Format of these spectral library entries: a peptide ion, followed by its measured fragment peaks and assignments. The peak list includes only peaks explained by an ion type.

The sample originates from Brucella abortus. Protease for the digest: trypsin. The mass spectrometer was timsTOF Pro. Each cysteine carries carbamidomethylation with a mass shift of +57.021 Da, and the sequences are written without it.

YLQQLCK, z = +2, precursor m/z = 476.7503
249.160 306 a2
259.148 28 b2-H2O
274.122 37 internal LC
289.134 52 y2-H2O
307.143 485 y2
330.165 31 y5-NH3(2+)
370.210 76 internal LQQ
395.219 30 y6(2+)
420.227 619 y3
533.273 75 b4
548.284 422 y4
646.357 108 b5
659.318 788 y5-NH3
676.345 999 y5
789.431 420 y6
952.498 89 precursor
How sure: firm, 99%

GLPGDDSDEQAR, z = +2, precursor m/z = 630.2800
503.255 12 y4
536.220 25 y10-H2O(2+)
618.280 17 y5
705.319 11 y6
820.346 13 y7
935.368 38 y8
992.393 29 y9
1089.448 999 y10
How sure: firm, 99%